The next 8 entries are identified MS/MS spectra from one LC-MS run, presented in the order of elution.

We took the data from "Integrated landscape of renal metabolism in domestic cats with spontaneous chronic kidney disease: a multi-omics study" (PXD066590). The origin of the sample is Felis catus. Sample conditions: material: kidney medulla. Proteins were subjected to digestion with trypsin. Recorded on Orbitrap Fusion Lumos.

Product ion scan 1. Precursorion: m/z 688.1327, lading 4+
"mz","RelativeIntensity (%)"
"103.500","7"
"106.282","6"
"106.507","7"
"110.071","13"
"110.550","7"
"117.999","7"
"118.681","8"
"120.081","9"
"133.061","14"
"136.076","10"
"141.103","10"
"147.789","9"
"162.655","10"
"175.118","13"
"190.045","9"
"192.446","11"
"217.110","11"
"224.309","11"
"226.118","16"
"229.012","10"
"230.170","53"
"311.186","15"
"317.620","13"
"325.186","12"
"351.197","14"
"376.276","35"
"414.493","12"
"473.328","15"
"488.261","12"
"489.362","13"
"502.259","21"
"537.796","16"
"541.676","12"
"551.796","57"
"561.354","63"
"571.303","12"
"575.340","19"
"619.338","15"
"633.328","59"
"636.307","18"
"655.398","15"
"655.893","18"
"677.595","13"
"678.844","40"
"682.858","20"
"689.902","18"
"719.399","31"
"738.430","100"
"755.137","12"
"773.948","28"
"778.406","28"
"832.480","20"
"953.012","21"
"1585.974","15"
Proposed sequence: (+229.16)-M(+15.99)VVSGLDGAQAPQEPPK(+229.16)QGLPR (prob. 0.90)
Calculated mass: 2748.4998 Da
Error: +0.7 ppm
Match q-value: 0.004
Protein's organism: Felis catus
Marked peaks:
738.430  y11^2
561.354  y8^2
230.170  tag ion
719.399  b5
773.948  y12^2
832.480  b6
575.340  b3
689.902  y10^2
655.398  b5-CH4SO
175.118  y1

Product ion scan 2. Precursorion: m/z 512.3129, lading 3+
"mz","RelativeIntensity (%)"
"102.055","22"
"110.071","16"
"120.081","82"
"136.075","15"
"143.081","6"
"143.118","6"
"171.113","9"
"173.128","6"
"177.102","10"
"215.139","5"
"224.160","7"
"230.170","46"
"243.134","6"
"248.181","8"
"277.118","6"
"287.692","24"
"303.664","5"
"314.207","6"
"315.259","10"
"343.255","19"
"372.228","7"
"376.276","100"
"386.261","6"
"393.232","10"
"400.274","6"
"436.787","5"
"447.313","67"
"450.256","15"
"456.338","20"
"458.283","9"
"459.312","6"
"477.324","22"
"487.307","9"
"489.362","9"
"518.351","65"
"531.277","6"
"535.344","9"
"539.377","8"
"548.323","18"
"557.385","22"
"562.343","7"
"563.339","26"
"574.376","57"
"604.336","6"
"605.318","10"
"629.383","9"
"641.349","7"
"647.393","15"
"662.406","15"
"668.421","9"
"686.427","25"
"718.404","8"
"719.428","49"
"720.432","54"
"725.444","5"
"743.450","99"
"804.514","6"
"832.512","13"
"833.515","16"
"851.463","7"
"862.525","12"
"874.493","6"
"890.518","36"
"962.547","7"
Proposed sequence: (+229.16)-YGIVGLEPTK(+229.16) (prob. 0.99)
Calculated mass: 1533.9172 Da
Error: -0.2 ppm
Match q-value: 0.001
Protein's organism: Felis catus
Marked peaks:
376.276  y1
574.376  y3
719.428  b5
230.170  tag ion
563.339  b3
287.692  y3^2
477.324  y2
102.055  immonium E
662.406  b4
136.075  immonium Y
450.256  b2
832.512  b6
393.232  b1
535.344  a3
459.312  y2-H2O
804.514  a6
Probably co-isolated: (+229.16)-IITEGFEAAK(+229.16), charge 3, m/z 512.97; its peaks: y2 447.313, b2 456.338, y3 518.351, b3 557.385, y4 647.393, b4 686.427, b5 743.450, b6 890.518

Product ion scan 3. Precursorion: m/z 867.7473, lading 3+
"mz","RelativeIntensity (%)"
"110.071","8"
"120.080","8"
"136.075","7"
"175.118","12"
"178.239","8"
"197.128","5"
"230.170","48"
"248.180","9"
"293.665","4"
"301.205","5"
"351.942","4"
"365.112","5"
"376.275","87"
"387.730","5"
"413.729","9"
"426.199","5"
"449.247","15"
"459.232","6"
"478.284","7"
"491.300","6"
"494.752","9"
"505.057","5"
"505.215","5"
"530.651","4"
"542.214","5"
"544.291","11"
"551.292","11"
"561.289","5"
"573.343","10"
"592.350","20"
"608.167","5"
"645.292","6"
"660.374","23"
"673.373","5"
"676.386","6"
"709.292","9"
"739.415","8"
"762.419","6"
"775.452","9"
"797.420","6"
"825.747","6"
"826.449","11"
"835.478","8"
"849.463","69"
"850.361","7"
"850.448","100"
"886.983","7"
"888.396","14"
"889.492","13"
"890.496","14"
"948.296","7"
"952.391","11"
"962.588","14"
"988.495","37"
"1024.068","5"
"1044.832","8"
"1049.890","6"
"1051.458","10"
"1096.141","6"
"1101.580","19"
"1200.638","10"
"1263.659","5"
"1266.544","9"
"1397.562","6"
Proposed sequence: (+229.16)-LTESPC(+57.02)ALVASQYGWSGNM(+15.99)ER (prob. 0.90)
Calculated mass: 2600.2202 Da
Error: -0.1 ppm
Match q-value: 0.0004
Protein's organism: Felis catus
Marked peaks:
230.170  tag ion
988.495  b7
660.374  b4
1101.580  b8
888.396  y8-CH4SO
175.118  y1
952.391  y8
573.343  b3
1200.638  b9
1051.458  y9-CH4SO
1266.544  y11-CH4SO
709.292  y6
739.415  b5-H2O
136.075  immonium Y
645.292  y6-CH4SO

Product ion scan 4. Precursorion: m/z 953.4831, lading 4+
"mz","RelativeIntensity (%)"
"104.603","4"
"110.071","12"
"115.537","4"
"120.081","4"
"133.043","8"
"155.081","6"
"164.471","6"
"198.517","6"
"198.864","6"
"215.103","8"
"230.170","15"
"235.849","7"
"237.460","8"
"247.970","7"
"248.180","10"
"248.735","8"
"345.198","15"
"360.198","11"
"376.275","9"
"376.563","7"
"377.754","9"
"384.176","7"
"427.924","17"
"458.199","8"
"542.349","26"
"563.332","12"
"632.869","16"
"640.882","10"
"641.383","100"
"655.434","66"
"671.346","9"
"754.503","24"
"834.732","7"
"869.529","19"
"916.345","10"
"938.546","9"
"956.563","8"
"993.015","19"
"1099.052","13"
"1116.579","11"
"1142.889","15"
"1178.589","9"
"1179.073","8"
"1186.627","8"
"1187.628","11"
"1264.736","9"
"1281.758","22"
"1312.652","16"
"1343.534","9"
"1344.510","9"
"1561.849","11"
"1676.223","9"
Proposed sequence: (+229.16)-ALGALVDSC(+57.02)APGLC(+57.02)PDWESWDPRK(+229.16)PVDNAR (prob. 0.90)
Calculated mass: 3809.9023 Da
Error: +0.2 ppm
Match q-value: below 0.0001
Protein's organism: Felis catus
Marked peaks:
641.383  y9^2
655.434  b5
542.349  b4
754.503  b6
1281.758  y9
869.529  b7
993.015  y14^2
427.924  y9^3
632.869  y9-NH3^2
1312.652  y20^2
230.170  tag ion
1099.052  y16^2
1187.628  b10
360.198  y3
1264.736  y9-NH3
938.546  b8-H2O
671.346  y6
956.563  b8
1179.073  y17^2
133.043  immonium C(cam)
458.199  y4-NH3
215.103  int. VD
155.081  int. PG

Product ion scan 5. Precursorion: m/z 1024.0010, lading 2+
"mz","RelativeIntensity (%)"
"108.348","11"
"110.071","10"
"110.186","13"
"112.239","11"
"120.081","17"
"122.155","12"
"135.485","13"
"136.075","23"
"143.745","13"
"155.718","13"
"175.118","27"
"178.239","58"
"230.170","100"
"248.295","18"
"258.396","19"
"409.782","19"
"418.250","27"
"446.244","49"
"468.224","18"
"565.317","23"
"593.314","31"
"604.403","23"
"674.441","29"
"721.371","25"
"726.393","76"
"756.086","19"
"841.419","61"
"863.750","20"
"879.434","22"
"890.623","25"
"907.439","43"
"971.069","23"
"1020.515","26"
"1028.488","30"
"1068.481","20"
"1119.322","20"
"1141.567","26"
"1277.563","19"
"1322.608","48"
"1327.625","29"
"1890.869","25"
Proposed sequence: (+229.16)-SEFQGELADDLAGFYR (prob. 0.99)
Calculated mass: 2045.9897 Da
Error: -1.1 ppm
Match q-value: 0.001
Protein's organism: Felis catus
Marked peaks:
230.170  tag ion
726.393  y6
841.419  y7
446.244  b2
907.439  b6
593.314  b3
175.118  y1
418.250  a2
1020.515  b7
721.371  b4
565.317  a3
136.075  immonium Y
879.434  a6
468.224  y3-NH3
120.081  immonium F

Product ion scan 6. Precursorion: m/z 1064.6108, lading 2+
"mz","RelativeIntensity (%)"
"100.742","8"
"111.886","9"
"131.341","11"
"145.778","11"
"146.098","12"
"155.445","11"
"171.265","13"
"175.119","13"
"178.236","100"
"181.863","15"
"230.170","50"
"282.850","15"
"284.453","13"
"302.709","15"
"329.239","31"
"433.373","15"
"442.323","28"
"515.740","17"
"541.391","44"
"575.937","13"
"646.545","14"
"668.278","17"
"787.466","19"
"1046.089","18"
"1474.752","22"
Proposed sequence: (+229.16)-VLVIGLGNSGSDIAVELSR (prob. 0.90)
Calculated mass: 2127.2102 Da
Error: -1.5 ppm
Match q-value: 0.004
Protein's organism: Felis catus
Marked peaks:
230.170  tag ion
541.391  b3
329.239  b1
442.323  b2
1474.752  y15
787.466  y7
175.119  y1

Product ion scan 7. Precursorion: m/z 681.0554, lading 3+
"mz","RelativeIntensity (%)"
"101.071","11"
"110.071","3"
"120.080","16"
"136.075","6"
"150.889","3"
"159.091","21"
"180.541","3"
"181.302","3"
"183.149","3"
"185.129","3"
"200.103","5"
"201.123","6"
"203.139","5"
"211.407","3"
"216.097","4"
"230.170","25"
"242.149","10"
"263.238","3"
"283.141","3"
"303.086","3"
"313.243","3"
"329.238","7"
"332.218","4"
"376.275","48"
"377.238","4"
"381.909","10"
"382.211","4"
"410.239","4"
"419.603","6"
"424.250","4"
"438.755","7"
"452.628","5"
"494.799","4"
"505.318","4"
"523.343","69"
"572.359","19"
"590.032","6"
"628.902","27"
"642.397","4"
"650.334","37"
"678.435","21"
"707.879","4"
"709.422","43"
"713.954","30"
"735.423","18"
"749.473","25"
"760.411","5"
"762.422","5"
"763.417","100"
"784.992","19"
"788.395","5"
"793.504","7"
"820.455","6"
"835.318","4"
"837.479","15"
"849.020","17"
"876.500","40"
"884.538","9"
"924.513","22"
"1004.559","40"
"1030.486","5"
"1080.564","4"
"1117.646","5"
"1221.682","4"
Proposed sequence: (+229.16)-FESGILQLSQWFK(+229.16) (prob. 0.99)
Calculated mass: 2040.1450 Da
Error: -0.3 ppm
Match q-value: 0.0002
Protein's organism: Felis catus
Marked peaks:
763.417  b5
523.343  y2
376.275  y1
709.422  y3
876.500  b6
1004.559  b7
650.334  b4
230.170  tag ion
924.513  y5
159.091  immonium W
735.423  a5
120.080  immonium F
837.479  y4
101.071  immonium Q
242.149  int. LQ
201.123  int. LS
820.455  y4-NH3
1117.646  b8
216.097  int. SQ
377.238  b1

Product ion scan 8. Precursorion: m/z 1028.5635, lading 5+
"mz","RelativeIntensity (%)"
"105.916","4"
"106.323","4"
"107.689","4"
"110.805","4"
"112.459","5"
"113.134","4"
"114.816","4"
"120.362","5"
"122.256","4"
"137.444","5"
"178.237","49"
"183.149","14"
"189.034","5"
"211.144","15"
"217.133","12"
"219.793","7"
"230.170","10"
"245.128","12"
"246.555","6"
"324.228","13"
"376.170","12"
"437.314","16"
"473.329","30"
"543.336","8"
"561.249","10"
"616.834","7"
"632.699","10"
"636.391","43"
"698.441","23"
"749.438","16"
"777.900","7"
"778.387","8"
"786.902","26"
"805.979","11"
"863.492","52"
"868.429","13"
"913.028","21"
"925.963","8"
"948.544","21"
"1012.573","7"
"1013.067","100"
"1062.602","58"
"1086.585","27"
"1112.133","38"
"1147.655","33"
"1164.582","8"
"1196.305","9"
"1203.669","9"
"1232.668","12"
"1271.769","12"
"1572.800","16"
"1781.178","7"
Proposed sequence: (+229.16)-QLESNK(+229.16)IPELDVAEVVAPFMANIPLLLYPQDGPHNEPQPK(+229.16) (prob. 0.90)
Calculated mass: 5137.7771 Da
Error: +0.8 ppm
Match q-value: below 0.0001
Protein's organism: Felis catus
Marked peaks:
1013.067  b14^2
1062.602  b15^2
863.492  b11^2
636.391  b7^2
1112.133  b16^2
1147.655  b17^2
473.329  y2
1086.585  y17^2
786.902  y12^2
698.441  y4
948.544  b13^2
913.028  b12^2
1572.800  y12
749.438  b9^2
437.314  int. IPLL
211.144  int. IP
183.149  int. IP-CO
868.429  y13^2
324.228  int. IPL
1232.668  y9
217.133  int. PF-CO
1271.769  b7
245.128  int. PF
376.170  int. PFM
805.979  b10^2
561.249  int. PFMAN
230.170  tag ion
778.387  y12-NH3^2
616.834  y9^2
777.900  y12-H2O^2